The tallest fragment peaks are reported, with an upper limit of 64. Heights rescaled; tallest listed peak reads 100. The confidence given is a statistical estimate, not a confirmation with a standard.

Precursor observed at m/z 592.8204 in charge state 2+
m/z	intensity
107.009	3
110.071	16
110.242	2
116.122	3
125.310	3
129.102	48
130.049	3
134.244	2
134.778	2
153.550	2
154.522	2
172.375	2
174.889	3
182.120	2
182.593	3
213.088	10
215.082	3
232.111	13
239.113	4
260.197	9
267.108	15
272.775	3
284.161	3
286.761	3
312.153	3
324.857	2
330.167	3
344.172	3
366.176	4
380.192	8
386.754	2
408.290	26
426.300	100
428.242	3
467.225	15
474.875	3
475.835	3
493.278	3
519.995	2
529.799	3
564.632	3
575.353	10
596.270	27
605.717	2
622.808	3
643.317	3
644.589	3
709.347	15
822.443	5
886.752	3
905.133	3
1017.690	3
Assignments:
- 260.197: y2 +KL
- 428.242: y7++
- 130.049: b1 +[Acetyl]-S
- 330.167: b3 +TV
- 467.225: b4 +H
- 596.270: b5 +E
- 709.347: b6 +I
- 822.443: b7 +L
- 213.088: b2-H2O
- 312.153: b3-H2O
- 366.176: int VHE
- 380.192: int HEI
- 493.278: int HEIL
- 110.071: immonium H
Ranking:
#1 [Acetyl]-STVHEILCKL [99%]
Modified residues: acetylation on the N-terminus; Elemental formula: C52H89N13O16S; Calculated mass: 1183.6271 Da; Cleavages seen: 7 of 9; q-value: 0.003

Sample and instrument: This sample is of Homo sapiens origin. Sample conditions: material: peripheral blood mononuclear cells; clinical group: acute myeloid leukemia; extract: HLA-bound peptides (immunoprecipitation). Note that the peptides were measured with no protease digestion. Fragmentation = HCD.